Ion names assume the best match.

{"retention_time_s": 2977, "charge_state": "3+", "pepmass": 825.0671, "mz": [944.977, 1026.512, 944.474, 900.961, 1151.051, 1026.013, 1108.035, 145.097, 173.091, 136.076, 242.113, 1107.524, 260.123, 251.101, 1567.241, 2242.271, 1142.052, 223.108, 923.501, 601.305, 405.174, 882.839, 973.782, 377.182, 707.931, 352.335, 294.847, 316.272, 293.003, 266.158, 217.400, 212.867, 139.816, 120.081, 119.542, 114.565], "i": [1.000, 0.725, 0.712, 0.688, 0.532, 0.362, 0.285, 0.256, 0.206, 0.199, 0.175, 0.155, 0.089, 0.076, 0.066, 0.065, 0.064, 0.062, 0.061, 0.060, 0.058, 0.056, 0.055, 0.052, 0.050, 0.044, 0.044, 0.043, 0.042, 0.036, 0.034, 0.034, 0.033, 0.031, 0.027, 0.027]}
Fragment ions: 120.081 is immonium F, 136.076 is immonium Y, 145.097 is a2, 173.091 is b2, 223.108 is int(SY-CO), 242.113 is b3-H2O, 251.101 is int(SY), 260.123 is b3, 405.174 is b4-H2O, 900.961 is y15(2+), 923.501 is y8, 944.474 is y16(2+), 944.977 is y16(2+)+i, 1026.013 is y17(2+), 1026.512 is y17(2+)+i, 1107.524 is y18(2+), 1108.035 is y18(2+)+i, 1142.052 is y19-H2O(2+), 1151.051 is y19(2+)
Proposed sequence: TASYYSPYGQREFVAGFVQFR
P(correct): 90%
Modified residues: none
Calculated mass: 2472.1862 Da
Matched intensity: 88%
Cleavages seen: 6 of 20
Protein: Intelectin-2 (ITLN2, Q8WWU7)
Measured neutral mass: 2472.179 Da

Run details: Origin (species): Homo sapiens. Proteins were proteolysed with trypsin. Dissociation method: HCD.